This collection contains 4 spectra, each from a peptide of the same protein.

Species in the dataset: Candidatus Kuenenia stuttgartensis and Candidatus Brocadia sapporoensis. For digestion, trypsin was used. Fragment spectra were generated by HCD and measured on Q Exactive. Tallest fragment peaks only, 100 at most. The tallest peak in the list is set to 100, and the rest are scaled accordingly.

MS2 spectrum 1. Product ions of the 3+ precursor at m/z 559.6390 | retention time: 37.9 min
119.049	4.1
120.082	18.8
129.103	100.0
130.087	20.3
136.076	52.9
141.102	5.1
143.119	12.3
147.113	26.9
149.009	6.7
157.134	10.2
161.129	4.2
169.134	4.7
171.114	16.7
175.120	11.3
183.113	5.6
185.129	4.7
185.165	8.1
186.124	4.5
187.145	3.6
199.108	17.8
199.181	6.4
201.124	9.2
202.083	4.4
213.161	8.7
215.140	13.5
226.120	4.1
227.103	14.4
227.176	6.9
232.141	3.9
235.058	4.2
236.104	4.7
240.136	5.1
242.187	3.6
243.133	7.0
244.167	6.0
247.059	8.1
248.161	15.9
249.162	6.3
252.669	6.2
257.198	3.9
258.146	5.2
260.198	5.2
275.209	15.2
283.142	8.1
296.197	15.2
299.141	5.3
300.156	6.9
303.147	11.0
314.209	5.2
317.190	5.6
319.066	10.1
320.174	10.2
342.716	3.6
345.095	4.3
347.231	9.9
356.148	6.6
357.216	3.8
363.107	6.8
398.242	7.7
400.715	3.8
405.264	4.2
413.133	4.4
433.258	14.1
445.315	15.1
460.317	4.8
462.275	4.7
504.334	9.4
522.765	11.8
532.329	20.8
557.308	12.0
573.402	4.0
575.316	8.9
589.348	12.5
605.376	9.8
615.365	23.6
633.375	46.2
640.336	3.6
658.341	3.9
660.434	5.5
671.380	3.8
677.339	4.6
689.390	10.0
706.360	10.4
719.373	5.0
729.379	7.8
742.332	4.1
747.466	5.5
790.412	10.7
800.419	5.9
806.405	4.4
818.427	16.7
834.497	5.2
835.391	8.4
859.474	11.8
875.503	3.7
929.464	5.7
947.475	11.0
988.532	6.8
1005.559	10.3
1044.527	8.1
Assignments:
mz,ion
147.11,y1 +K
275.21,y2 +K
445.32,y4 +GL
689.39,y6 +ED
818.43,y7 +E
947.48,y8 +E
1044.53,y9 +P
522.77,y9^2+
320.17,b2 +YR
433.26,b3 +I
532.33,b4 +V
633.38,b5 +T
317.19,b5^2+
859.47,b7 +PE
129.10,y1-H2O
130.09,y1-NH3
257.20,y2-H2O
671.38,y6-H2O
800.42,y7-H2O
400.72,y7-H2O^2+
929.46,y8-H2O
303.15,b2-NH3
615.37,b5-H2O
405.26,a3
504.33,a4
605.38,a5
296.20,int IVT-H2O
314.21,int IVT
356.15,int PEE
136.08,immonium Y
Suggested sequence: YRIVTPEEEDGLKK (confidence 90%)
Probably mixed in: KIDDVSALEMGNKEK/3 at m/z 559.62, with b2 242.19, b3 357.22, y5 575.32, b6 658.34, y6 706.36, b7 729.38

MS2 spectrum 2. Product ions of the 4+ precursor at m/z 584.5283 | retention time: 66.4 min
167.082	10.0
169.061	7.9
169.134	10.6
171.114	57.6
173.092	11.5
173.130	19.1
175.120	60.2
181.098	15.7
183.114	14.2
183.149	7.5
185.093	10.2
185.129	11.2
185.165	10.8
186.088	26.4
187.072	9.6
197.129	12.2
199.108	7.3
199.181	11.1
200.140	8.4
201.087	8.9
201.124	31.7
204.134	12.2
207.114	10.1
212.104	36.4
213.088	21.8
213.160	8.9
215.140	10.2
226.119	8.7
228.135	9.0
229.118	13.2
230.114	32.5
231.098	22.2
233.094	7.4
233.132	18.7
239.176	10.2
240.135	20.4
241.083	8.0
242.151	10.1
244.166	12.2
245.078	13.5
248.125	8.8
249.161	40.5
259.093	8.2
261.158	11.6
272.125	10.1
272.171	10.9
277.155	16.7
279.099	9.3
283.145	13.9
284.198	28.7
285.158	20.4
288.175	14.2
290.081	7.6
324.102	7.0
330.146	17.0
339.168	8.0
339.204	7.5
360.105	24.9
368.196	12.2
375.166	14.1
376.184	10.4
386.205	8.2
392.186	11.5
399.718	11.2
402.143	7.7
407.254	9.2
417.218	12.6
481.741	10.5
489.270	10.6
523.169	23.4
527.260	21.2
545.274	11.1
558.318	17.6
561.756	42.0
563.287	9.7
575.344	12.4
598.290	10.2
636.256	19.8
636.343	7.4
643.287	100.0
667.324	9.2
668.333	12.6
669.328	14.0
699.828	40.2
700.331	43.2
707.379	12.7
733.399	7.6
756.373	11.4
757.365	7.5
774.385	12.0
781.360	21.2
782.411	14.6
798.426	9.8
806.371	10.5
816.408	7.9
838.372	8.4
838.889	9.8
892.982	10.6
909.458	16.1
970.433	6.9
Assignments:
mz,ion
175.12,y1 +R
575.34,y4 +PFR
288.18,y4^2+
417.22,y6^2+ +EE
481.74,y7^2+ +E
561.76,y8^2+ +C[Carbamidomethyl]
643.29,y9^2+ +Y
699.83,y10^2+ +L
781.36,y11^2+ +Y
838.37,y12^2+ +N
563.29,b5
774.39,b7 +PN
558.32,y4-NH3
816.41,y6-NH3
240.14,b2-H2O
545.27,b5-H2O
756.37,b7-H2O
757.37,b7-NH3
598.29,b10-H2O^2+
375.17,int PNY
700.33,y10^2+ isotope
Suggested sequence: EKFGTPNYLYC[Carbamidomethyl]EEEPFRR (confidence 99%)

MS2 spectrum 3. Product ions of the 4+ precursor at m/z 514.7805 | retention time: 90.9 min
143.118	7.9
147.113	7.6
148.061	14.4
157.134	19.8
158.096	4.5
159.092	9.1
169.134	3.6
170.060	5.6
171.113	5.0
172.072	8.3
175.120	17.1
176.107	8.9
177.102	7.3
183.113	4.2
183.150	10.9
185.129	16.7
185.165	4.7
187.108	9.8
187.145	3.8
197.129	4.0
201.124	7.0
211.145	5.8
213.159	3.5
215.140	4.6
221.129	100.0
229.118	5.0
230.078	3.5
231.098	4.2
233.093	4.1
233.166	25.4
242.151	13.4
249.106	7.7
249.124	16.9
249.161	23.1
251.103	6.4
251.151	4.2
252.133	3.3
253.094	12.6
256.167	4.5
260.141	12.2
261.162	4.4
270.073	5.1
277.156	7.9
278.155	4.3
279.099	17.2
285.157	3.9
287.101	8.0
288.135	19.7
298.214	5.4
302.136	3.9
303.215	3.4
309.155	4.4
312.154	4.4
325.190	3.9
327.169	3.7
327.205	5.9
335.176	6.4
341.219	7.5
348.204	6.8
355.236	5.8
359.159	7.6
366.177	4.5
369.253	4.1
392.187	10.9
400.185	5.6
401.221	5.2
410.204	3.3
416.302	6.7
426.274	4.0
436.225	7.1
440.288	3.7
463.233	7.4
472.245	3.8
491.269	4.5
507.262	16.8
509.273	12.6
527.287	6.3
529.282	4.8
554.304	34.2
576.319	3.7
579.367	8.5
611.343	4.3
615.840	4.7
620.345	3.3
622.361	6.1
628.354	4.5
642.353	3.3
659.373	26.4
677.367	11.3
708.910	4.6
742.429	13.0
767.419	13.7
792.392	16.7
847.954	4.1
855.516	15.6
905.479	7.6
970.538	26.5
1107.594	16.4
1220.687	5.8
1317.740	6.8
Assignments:
mz,ion
175.12,y1 +R
303.22,y2 +K
416.30,y3 +L
579.37,y4 +Y
742.43,y5 +Y
855.52,y6 +L
970.54,y7 +D
1107.59,y8 +H
554.30,y8^2+
1220.69,y9 +L
1317.74,y10 +P
659.37,y10^2+
708.91,y11^2+ +V
847.95,y13^2+ +YD
249.12,b2 +TF
158.10,y1-NH3
507.26,b4-H2O
221.13,a2
348.20,int PLH
366.18,int LHD
392.19,int LYD
463.23,int PLHD
576.32,int PLHDL
Suggested sequence: TFLYDVPLHDLYYLKR (confidence 99%)
Probably mixed in: TGPATVIIDGIATGMK/3 at m/z 515.62, with y1 147.11, y2 278.16, b4 327.17, y3 335.18, y4 436.23, b6 527.29, y6 620.35, y7 677.37, y8 792.39, y9 905.48

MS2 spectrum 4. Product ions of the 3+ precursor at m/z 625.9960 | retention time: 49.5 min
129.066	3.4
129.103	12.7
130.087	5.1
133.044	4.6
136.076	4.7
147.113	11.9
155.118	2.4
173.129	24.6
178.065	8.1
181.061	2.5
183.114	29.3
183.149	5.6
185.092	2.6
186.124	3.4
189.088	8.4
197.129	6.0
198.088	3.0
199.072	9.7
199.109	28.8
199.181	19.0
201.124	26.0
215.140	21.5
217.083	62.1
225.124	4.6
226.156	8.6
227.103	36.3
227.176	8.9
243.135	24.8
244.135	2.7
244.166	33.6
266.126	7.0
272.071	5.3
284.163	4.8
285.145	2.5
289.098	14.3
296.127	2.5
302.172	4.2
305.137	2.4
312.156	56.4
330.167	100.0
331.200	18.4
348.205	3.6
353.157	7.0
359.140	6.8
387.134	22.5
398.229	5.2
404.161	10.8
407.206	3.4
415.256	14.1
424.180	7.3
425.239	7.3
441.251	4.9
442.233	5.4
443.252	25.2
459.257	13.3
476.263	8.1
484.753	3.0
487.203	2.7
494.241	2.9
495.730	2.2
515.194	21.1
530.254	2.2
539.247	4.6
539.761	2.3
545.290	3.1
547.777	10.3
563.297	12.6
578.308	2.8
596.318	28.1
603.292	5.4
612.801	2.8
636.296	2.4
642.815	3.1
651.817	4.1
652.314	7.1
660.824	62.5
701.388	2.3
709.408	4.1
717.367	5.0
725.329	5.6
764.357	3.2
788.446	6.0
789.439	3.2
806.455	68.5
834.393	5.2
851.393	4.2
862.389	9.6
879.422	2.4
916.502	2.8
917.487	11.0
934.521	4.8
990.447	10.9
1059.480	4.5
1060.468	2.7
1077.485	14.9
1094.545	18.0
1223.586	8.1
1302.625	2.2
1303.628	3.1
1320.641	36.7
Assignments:
mz,ion
147.11,y1 +K
244.17,y2 +P
331.20,y3 +S
459.26,y4 +Q
596.32,y5 +H
709.41,y6 +I
806.46,y7 +P
934.52,y8 +Q
1094.55,y9 +C[Carbamidomethyl]
547.78,y9^2+
1223.59,y10 +E
1320.64,y11 +P
660.82,y11^2+
717.37,y12^2+ +I
201.12,b2 +IS
330.17,b3 +E
443.25,b4 +L
129.10,y1-H2O
130.09,y1-NH3
226.16,y2-H2O
441.25,y4-H2O
442.23,y4-NH3
578.31,y5-H2O
788.45,y7-H2O
916.50,y8-H2O
917.49,y8-NH3
603.29,y10-H2O^2+
1302.63,y11-H2O
651.82,y11-H2O^2+
652.31,y11-NH3^2+
183.11,b2-H2O
312.16,b3-H2O
425.24,b4-H2O
173.13,a2
302.17,a3
415.26,a4
185.09,int SP
189.09,int SE-CO
199.07,int SE-H2O
199.11,int PE-CO
199.18,int LI-CO
215.14,int EL-CO
217.08,int SE
225.12,int EL-H2O
227.10,int PE
227.18,int LI
243.14,int EL
266.13,int HQ
289.10,int C[Carbamidomethyl]Q
348.21,int PIH
353.16,int HQS
387.13,int PEC[Carbamidomethyl]
476.26,int QPIH
515.19,int PEC[Carbamidomethyl]Q
563.30,int PIHQS
725.33,int PEC[Carbamidomethyl]QPI
133.04,immonium C(cam)
1303.63,y11-H2O isotope
Suggested sequence: ISELIPEC[Carbamidomethyl]QPIHQSPK (confidence 99%)

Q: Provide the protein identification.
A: Exported protein (KsCSTR_21230, Q1Q303, Kuenenia stuttgartiensis).

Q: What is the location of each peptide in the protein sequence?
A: EKFGTPNYLYCEEEPFRR (45-62), YRIVTPEEEDGLKK (63-76), TFLYDVPLHDLYYLKR (77-92), ISELIPECQPIHQSPK (133-148).

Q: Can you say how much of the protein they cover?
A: Coverage: 64 of 242 residues, 26%.